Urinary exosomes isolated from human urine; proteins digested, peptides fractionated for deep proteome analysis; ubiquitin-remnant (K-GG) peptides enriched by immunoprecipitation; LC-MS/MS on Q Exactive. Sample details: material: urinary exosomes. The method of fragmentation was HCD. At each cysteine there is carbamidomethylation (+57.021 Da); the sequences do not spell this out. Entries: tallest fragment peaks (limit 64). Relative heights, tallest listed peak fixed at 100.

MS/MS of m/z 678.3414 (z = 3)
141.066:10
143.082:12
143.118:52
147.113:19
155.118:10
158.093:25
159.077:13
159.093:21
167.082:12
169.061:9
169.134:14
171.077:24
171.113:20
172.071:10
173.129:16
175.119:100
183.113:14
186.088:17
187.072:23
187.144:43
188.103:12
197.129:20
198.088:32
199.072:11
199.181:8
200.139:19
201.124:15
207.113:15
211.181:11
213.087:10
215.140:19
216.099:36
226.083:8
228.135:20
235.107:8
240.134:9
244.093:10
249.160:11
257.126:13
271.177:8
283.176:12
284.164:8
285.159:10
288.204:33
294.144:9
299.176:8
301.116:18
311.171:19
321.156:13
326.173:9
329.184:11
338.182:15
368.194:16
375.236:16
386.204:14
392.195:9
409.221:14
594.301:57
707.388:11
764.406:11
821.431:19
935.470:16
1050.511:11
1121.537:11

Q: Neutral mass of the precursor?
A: Take the m/z, subtract 1.00728, multiply what remains by 3, and you get 2032.002 Da.

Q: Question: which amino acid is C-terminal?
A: R (arginine).

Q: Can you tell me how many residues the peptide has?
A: Peptide length = 20 residues.

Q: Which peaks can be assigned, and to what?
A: 143.118 a2, 158.093 y1-NH3, 171.113 b2, 175.119 y1, 228.135 int. GGL, 257.126 int. GQA, 285.159 b3, 301.116 int. GEN, 311.171 int. INT-H2O, 321.156 y2-NH3, 329.184 int. INT, 338.182 y2, 368.194 b4-H2O, 386.204 b4, 392.195 y3-NH3, 409.221 y3, 594.301 y5, 707.388 y6, 764.406 y7, 821.431 y8, 935.470 y9, 1121.537 y11

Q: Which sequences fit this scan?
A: GINTLGENIADNGGLGQAYR (confidence 99%)

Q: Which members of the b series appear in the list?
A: b2, b3 and b4.